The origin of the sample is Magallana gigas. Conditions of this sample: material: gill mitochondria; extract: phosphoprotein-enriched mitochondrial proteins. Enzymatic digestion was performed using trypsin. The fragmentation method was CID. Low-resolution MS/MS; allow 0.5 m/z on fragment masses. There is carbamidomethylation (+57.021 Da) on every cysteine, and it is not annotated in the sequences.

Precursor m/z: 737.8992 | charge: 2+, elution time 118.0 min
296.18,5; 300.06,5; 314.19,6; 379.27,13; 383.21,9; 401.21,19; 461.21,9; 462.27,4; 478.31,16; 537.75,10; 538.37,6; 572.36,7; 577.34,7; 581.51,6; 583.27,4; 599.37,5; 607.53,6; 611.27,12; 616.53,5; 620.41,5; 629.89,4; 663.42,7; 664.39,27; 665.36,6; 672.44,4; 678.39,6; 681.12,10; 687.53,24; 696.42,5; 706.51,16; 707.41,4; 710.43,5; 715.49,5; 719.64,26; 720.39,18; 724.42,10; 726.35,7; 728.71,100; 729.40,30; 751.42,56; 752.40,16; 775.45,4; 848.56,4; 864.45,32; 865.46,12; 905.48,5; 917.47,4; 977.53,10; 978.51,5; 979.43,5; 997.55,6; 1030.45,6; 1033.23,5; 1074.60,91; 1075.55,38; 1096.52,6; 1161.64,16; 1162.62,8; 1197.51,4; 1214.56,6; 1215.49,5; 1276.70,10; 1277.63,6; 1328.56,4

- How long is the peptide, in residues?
  14 residues in total.

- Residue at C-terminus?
  Arginine [R].

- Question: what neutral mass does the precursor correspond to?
  Mass (neutral) 1473.784 Da, computed as (m/z − 1.00728) × 2.

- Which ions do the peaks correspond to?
  296.18: b3-H2O, 314.19: b3, 379.27: y3, 383.21: b4-H2O, 401.21: b4, 461.21: y4-NH3, 462.27: y4-NH3 iso1, 478.31: y4, 537.75: y10^2, 577.34: y5, 581.51: y11^2, 583.27: a6, 611.27: b6, 664.39: y6, 665.36: y6 iso1, 687.53: y13^2, 696.42: a7, 706.51: b7-H2O, 724.42: b7, 728.71: precursor-H2O^2, 751.42: y7, 752.40: y7 iso1, 864.45: y8, 865.46: y8 iso1, 977.53: y9, 978.51: y9 iso1, 997.55: b10, 1074.60: y10, 1075.55: y10 iso1, 1096.52: b11, 1161.64: y11, 1162.62: y11 iso1, 1276.70: y12, 1277.63: y12 iso1

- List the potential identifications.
  TPDSPILSSVVFGR
Match probability: 0.99

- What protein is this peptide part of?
  Dihydroorotate dehydrogenase (quinone), mitochondrial (A0A8W8JQE0), residues 78 to 91 (other genes whose proteins hold it: 1).